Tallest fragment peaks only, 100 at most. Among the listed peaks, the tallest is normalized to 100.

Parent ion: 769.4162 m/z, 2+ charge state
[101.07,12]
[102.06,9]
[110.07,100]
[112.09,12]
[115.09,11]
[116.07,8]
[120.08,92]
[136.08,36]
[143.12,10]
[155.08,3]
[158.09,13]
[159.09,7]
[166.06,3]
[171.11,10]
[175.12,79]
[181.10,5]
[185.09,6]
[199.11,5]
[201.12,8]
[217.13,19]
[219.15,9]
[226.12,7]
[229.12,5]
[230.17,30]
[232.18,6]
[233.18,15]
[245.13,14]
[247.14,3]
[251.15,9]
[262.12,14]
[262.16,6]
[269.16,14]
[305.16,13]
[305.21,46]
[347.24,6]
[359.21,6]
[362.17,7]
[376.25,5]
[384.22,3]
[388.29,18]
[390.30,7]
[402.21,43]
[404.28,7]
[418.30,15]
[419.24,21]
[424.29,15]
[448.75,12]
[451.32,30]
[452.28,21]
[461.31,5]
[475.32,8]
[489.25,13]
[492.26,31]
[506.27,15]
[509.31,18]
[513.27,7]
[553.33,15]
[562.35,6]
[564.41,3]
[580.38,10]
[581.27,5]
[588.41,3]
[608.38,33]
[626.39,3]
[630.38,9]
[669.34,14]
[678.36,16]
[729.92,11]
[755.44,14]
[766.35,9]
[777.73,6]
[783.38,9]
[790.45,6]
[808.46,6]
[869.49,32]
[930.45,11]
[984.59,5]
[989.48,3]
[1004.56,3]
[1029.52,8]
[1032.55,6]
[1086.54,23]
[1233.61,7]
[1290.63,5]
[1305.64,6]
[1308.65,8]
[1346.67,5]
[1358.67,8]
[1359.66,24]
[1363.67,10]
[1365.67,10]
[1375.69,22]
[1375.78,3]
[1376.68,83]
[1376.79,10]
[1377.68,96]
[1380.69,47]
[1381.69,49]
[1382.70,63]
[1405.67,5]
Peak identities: imm F 120.08, y1+ 175.12, cleaved tag 305.21, y3-NH3+ 402.21, imm Y 136.08, b3+ 608.38, b5+ 869.49, y9+ 1086.54, b1+ 452.28, y3+ 419.24, b2+ 509.31, y4+ 506.27, a1+ 424.29, b4+ 755.44, y5+ 669.34, y1-NH3+ 158.09, y2-NH3+ 305.16, y4-NH3+ 489.25, imm R-NH3 112.09, y7+ 930.45, a3+ 580.38, y6-NH3+ 766.35, y6+ 783.38, y8+ 1029.52, b6+ 1032.55, b9-NH3+ 1346.67, a6+ 1004.56
Suggested sequence: (tmtpro)-FGVFNYSPFR (99%)
Modifications: a TMTpro tag on the N-terminus
Precursor error: +8.4 ppm
Backbone bonds with an ion: 8 of 9
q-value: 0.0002
Protein match: Protein kinase C binding protein 1 (Zmynd8, Q80Y82)

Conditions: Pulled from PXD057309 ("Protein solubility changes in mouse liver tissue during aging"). The sample was sourced from Mus musculus. Experimental condition: run type: fraction series; material: liver; fraction: 22. The protease used was trypsin. Instrument used: Orbitrap Exploris 480. Fragmentation used: HCD.